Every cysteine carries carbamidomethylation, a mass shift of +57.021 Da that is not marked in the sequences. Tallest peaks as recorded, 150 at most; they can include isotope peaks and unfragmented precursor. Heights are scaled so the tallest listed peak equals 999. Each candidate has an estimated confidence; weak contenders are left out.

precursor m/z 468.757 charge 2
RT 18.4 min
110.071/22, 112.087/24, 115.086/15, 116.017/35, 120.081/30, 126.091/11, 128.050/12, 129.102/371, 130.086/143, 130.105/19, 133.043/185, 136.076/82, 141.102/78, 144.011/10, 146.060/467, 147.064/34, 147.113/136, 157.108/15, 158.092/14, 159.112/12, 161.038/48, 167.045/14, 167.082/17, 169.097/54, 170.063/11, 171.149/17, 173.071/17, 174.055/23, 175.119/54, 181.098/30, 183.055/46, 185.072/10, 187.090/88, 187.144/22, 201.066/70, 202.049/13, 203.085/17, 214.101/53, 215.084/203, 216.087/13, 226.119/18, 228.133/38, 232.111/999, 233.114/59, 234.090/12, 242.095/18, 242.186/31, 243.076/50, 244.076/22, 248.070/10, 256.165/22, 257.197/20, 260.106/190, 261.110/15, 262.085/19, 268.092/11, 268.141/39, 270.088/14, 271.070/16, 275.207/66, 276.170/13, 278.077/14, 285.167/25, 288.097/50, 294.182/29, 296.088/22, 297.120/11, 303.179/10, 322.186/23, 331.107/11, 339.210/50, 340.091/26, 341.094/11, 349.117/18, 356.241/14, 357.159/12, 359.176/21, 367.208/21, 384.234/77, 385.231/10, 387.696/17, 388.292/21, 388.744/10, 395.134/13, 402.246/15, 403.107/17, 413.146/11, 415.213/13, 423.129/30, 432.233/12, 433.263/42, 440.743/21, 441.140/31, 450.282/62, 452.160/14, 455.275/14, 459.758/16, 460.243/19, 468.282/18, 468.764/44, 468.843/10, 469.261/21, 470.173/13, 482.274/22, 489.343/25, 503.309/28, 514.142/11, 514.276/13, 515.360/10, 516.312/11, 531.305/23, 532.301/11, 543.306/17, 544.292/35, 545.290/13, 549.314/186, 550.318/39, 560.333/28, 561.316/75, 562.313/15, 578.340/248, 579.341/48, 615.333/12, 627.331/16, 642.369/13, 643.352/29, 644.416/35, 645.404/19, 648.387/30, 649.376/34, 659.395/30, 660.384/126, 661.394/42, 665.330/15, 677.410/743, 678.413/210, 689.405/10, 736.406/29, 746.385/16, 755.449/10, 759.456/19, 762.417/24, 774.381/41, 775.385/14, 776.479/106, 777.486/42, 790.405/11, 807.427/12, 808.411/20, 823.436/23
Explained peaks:
147.11,y1
294.18,y2
450.28,y3
578.34,y4
677.41,y5
339.21,y5^2+
776.48,y6
388.74,y6^2+
260.11,b2
359.18,b3
790.41,b6
129.10,y1-H2O
130.09,y1-NH3
276.17,y2-H2O
560.33,y4-H2O
561.32,y4-NH3
660.38,y5-NH3
759.46,y6-NH3
242.10,b2-H2O
133.04,a1
232.11,a2
459.76,p-H2O^2+
460.24,p-NH3^2+
228.13,internal VQ
285.17,internal QR
384.23,internal VQR
432.23,internal QRF
531.31,internal VQRF
112.09,imm R-NH3
120.08,imm F
130.11,y1-H2O M+1
233.11,a2 M+1
261.11,b2 M+1
579.34,y4 M+1
678.41,y5 M+1
777.49,y6 M+1
Proposed sequence: CVVQRFK
Match probability: 99%
Elemental formula: C41H69N13O10S; Calculated monoisotopic mass: 935.5011 Da; Explained intensity: 55%; Bond coverage: 6 of 6; Precursor neutral mass: 935.499 Da; Stretches of unproven order: none

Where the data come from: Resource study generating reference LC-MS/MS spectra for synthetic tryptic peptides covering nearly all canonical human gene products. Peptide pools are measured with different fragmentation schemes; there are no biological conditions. Conditions of this sample: run type: standard. Fragment ions were generated by HCD. These are synthetic peptides, not a digest.